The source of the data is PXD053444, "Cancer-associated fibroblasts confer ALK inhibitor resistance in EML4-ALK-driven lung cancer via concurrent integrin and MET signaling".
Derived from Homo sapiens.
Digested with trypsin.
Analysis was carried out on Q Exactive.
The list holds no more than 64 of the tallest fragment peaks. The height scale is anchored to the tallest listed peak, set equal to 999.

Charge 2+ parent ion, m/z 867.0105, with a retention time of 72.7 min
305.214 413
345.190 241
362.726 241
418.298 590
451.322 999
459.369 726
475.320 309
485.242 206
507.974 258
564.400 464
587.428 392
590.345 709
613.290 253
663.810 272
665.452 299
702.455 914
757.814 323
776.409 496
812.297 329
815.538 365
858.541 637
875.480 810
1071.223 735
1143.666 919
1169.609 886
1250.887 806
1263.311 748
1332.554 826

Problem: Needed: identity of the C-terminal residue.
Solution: Residue: lysine (K).

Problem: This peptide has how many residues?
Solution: 10 amino acid residues.

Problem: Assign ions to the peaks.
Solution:
  451.32 y1
  1143.67 y7
  1169.61 b8
  875.48 b6
  590.35 b3
  858.54 y4
  418.30 b1
  776.41 b5
  564.40 y2
  305.21 whole tag
  475.32 b2

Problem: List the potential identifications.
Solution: (tmtpro)-LGDGEVFFLK(tmtpro) (99%)

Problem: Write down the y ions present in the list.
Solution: y1, y2, y4 and y7.

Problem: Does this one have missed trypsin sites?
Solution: It has none.

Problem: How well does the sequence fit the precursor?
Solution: Calc. m/z 867.0101, error +0.5 ppm.

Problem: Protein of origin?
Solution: Rho GTPase-activating protein 10 (ARHGAP10, A1A4S6), residues 313 to 322.